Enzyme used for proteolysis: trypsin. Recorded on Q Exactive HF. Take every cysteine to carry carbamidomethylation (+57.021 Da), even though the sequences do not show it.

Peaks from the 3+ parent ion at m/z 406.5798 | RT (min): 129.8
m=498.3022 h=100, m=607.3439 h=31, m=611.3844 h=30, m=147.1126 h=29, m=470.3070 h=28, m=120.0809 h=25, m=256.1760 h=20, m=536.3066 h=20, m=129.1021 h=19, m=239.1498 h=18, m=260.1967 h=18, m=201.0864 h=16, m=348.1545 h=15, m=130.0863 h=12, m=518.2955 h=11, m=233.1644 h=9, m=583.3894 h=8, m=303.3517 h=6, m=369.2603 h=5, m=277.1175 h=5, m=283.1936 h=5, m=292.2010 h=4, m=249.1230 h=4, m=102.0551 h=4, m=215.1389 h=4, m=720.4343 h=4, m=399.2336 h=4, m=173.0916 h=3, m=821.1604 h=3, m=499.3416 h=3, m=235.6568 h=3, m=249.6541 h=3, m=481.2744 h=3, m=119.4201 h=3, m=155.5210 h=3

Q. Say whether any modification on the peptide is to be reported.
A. No modifications to list.

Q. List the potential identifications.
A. VRLEIAEFLK
Confidence: 0.99

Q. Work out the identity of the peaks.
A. immonium E at 102.0551; b2-NH3^2 at 120.0809; y1-H2O at 129.1021; y1-NH3 at 130.0863; y1 at 147.1126; internal AE-CO at 173.0916; internal AE at 201.0864; b2-NH3 at 239.1498; internal EF-CO at 249.1230; b4^2 at 249.6541; b2 at 256.1760; y2 at 260.1967; internal EF at 277.1175; internal AEF at 348.1545; b3 at 369.2603; internal RLE at 399.2336; a4 at 470.3070; b4-NH3 at 481.2744; b4 at 498.3022; y4-H2O at 518.2955; y4 at 536.3066; a5 at 583.3894; y5 at 607.3439; b5 at 611.3844; y6 at 720.4343

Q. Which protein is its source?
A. RNA-binding protein KhpB N-terminal domain-containing protein (NAMH_0843, B9L9D8, Nautilia profundicola), residues 132 to 141.

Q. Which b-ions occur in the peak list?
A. b2, b3, b4 and b5.

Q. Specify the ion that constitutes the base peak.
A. At m/z 498.3022 the ion is b4, which denotes the first 4 residues (VRLE), charge 1+.

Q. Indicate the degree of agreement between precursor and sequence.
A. Calculation gives m/z 406.5799, hence an error of -0.3 ppm.